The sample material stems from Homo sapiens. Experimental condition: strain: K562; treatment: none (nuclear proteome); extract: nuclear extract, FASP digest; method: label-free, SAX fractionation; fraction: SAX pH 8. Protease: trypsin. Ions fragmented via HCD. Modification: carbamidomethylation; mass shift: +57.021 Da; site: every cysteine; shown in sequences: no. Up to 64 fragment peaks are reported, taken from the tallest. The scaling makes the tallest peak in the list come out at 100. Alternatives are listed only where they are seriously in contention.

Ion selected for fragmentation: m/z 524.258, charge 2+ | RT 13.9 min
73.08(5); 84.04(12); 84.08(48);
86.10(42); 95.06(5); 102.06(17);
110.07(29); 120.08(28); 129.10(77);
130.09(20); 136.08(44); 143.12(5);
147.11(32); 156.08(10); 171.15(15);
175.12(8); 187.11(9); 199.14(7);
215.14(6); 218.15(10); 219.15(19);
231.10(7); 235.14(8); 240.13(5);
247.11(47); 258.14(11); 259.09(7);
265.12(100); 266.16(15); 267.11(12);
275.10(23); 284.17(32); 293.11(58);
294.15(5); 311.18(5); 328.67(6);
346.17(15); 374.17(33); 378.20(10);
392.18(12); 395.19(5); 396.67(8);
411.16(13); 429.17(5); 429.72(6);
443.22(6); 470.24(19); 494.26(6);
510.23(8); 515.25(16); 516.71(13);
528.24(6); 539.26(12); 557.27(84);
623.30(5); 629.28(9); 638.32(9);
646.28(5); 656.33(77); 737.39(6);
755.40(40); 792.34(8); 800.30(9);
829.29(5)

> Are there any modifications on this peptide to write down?
No, nothing to report.

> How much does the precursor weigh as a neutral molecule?
Computed: 1046.501 Da. Method: (m/z − 1.00728) × 2.

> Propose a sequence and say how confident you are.
EYVVSGEHK (99%)

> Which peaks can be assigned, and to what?
84.04: imm. E-18; 84.08: imm. K-17; 102.06: a(1); 110.07: imm. H; 129.10: y(1)-18; 130.09: y(1)-17; 136.08: imm. Y; 147.11: y(1); 171.15: int(VV-28); 187.11: int(VS); 199.14: int(VV); 265.12: a(2); 266.16: y(2)-18; 275.10: b(2)-18; 284.17: y(2); 293.11: b(2); 328.67: y(6)^2; 374.17: b(3)-18; 378.20: y(7)^2; 392.18: b(3); 411.16: int(SGEH); 470.24: y(4); 515.25: precursor-18^2; 539.26: y(5)-18; 557.27: y(5); 638.32: y(6)-18; 656.33: y(6); 737.39: y(7)-18; 755.40: y(7)

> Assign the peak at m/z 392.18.
m/z 392.18 is assigned as b(3), that is, the first 3 residues (EYV), charge 1+.

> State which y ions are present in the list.
y1, y2, y4, y5, y6 and y7.

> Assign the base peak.
The identity of the m/z 265.12 peak is a(2): the first 2 residues (EY), charge 1+, minus CO.

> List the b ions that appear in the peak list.
b2 and b3.